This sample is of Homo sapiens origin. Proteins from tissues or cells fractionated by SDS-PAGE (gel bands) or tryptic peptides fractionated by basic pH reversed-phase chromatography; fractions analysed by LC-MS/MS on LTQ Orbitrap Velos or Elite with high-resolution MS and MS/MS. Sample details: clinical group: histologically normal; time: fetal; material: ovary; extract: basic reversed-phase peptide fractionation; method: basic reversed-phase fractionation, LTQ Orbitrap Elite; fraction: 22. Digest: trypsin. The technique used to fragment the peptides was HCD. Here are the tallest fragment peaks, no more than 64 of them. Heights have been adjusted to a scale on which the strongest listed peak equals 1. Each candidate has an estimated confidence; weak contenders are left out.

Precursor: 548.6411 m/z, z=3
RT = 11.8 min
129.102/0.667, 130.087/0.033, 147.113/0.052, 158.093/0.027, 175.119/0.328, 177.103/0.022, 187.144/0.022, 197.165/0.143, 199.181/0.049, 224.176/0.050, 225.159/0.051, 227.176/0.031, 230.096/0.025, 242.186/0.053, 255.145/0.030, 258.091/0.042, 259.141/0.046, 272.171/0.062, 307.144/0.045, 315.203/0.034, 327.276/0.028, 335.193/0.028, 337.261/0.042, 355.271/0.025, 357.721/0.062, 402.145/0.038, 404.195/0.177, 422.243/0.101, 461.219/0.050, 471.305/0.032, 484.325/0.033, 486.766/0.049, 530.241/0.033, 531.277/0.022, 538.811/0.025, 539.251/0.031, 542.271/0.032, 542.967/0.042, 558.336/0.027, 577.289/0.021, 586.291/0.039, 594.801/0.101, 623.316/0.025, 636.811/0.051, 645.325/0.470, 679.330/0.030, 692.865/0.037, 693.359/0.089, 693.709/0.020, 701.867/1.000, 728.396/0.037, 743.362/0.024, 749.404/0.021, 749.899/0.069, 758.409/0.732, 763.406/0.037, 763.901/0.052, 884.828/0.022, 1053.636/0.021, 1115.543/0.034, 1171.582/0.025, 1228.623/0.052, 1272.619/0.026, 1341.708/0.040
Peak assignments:
- y1, 175.119
- y4, 471.305
- y5, 558.336
- y6++, 357.721
- y7++, 422.243
- y8++, 486.766
- y10++, 594.801
- y11++, 645.325
- y12++, 701.867
- y13++, 758.409
- b2, 242.186
- b3, 355.271
- b12, 1341.708
- y1-NH3, 158.093
- y10-NH3++, 586.291
- y11-NH3, 1272.619
- y11-NH3++, 636.811
- y12-H2O++, 692.865
- y12-NH3++, 693.359
- y13-H2O++, 749.404
- y13-NH3++, 749.899
- b2-H2O, 224.176
- b2-NH3, 225.159
- b3-H2O, 337.261
- a3, 327.276
- prec-NH3+++, 542.967
- internal-LI-CO, 199.181
- internal-LI, 227.176
Interpretation: KLITSEEERSPAKR
Confidence: 99%
Alternatives: none found
Modifications: none; Calculated monoisotopic mass: 1642.9002 Da; Error: +0.8 ppm; Matched intensity: 64%; Bonds covered: 11 of 13; Protein match: TP53-binding protein 1 (TP53BP1, Q12888); Measured neutral mass: 1642.901 Da